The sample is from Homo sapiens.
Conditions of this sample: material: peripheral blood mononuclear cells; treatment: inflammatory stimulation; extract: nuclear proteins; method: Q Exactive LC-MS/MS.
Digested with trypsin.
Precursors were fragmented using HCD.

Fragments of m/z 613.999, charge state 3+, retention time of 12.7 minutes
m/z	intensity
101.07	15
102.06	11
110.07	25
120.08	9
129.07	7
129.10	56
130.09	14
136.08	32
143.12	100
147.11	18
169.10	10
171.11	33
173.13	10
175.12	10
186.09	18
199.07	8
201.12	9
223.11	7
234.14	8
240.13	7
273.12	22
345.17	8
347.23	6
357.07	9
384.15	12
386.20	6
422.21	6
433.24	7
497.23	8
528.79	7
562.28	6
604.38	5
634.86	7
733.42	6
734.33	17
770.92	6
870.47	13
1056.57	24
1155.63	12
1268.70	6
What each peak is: imm Q at 101.07; imm E at 102.06; imm H at 110.07; y1-H2O at 129.10; y1-NH3 at 130.09; a2 at 143.12; y1 at 147.11; b2 at 171.11; SI-CO internal at 173.13; GQ internal at 186.09; SI internal at 201.12; SGQ internal at 273.12; KES internal at 345.17; y3 at 347.23; SGQL internal at 386.20; y9++ at 528.79; y5 at 604.38; y11++ at 634.86; y6 at 733.42; y14++ at 770.92; y7 at 870.47; y9 at 1056.57; y10 at 1155.63
Proposed sequence: AVESGQLVSVHEKESIK (99%)
PTMs: none | Share of listed intensity explained: 72% | Protein match: rRNA-processing protein UTP23 homolog (UTP23, Q9BRU9) | Position in protein: 160-176 | Measured neutral mass: 1838.975 Da | Residues whose order the peaks leave open: A1-V2, S4-Q6, S9-V10, K13-E14, S15-I16